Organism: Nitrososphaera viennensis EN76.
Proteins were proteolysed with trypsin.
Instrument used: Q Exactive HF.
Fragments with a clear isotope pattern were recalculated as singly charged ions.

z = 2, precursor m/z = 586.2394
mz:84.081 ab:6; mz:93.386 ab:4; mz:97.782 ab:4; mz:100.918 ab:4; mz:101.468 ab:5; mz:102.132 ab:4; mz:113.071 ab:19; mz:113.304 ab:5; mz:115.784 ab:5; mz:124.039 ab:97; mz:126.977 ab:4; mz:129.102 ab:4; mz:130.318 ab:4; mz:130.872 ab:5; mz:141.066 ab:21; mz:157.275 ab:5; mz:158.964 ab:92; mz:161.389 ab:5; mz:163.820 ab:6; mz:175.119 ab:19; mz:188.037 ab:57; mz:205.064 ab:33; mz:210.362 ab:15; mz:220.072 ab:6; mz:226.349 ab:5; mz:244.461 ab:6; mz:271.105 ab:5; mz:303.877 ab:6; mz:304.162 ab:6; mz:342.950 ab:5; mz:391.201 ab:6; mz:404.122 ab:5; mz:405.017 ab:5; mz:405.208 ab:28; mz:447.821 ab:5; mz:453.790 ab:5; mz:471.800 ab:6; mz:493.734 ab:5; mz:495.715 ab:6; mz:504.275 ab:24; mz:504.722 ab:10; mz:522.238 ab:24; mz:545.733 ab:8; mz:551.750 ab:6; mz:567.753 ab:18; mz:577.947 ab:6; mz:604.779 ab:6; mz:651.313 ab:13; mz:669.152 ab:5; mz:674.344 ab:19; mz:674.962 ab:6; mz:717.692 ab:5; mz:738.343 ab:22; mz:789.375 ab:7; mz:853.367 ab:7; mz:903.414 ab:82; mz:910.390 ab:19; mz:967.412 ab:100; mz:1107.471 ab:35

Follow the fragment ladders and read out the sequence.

For the precursor at m/z 586.2394 in charge state 2+, the neutral mass is 1170.464 Da.

y-ion ladder, read starting at the C-terminus, from H2O plus a proton (19.018):
y1 175.119: +156.101 = R
y2 304.162: +129.043 = E
y3 405.208: +101.046 = T
y4 504.275: +99.067 = V
y5 651.313: +147.038 = M(+15.99)
y6 738.343: +87.030 = S
y7 853.367: +115.024 = D
y8 910.390: +57.023 = G
y9 967.412: +57.022 = G
Interval from the last y ion to the full peptide (MH+): 204.06 = a gap that fits C + T, or G + M(+15.99) (order open)

These steps get as far as {204.06}GGDSM(ox)VTER, leaving the gaps open.

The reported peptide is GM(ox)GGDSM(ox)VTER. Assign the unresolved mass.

GM(ox) accounts for the 204.06 gap (calc. 204.057).
Whole peptide: calculated 1170.465 Da, measured 1170.464.

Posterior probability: 99%
Peak annotations: {"141.066": "b2-CH4SO", "175.119": "y1", "205.064": "b2", "304.162": "y2", "405.208": "y3", "504.275": "y4", "651.313": "y5", "674.344": "y6-CH4SO", "738.343": "y6", "789.375": "y7-CH4SO", "853.367": "y7", "903.414": "y9-CH4SO", "910.390": "y8", "967.412": "y9"}